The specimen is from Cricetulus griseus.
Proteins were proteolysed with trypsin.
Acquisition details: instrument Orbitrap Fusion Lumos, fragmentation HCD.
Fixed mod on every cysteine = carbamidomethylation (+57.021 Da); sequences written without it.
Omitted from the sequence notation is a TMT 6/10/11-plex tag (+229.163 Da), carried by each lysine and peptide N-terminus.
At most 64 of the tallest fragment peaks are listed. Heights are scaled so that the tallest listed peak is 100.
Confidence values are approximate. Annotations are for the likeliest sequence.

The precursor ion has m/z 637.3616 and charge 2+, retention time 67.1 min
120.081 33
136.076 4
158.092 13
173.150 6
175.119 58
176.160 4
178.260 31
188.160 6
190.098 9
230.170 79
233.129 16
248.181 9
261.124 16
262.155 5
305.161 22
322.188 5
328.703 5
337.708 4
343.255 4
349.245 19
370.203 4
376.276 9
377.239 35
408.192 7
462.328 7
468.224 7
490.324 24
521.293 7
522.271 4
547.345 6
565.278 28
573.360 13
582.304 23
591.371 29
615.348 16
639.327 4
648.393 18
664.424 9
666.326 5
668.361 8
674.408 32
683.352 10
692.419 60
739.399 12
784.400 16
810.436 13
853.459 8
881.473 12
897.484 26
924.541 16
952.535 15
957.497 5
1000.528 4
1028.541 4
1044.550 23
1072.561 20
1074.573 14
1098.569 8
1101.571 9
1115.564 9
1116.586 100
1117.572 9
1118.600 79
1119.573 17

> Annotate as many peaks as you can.
120.081 (imm(F)), 136.076 (imm(Y)), 158.092 (y(1)-NH3), 175.119 (y(1)), 230.170 (intact tag), 233.129 (internal PY-CO), 261.124 (internal PY), 305.161 (y(2)-NH3), 322.188 (y(2)), 349.245 (a(1)), 377.239 (b(1)), 408.192 (internal PYF), 462.328 (a(2)), 468.224 (y(3)-NH3), 490.324 (b(2)), 565.278 (y(4)-NH3), 573.360 (b(3)-H2O), 582.304 (y(4)), 591.371 (b(3)), 664.424 (a(4)), 666.326 (y(5)-NH3), 674.408 (b(4)-H2O), 683.352 (y(5)), 692.419 (b(4)), 784.400 (y(6)), 897.484 (y(7)), 924.541 (a(6)), 952.535 (b(6))

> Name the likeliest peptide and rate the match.
1) FLTTPYFR 0.99

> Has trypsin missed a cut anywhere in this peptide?
No missed sites.

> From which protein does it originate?
Serine protease inhibitor A3N (I79_007749, G3HBC3), residues 669 to 676 (not unique: other genes encoding it, 1).

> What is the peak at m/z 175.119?
That peak, m/z 175.119, is y(1): the last residue (R), charge 1+.

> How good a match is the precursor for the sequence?
The error is +1.3 ppm relative to the theoretical m/z of 637.3608.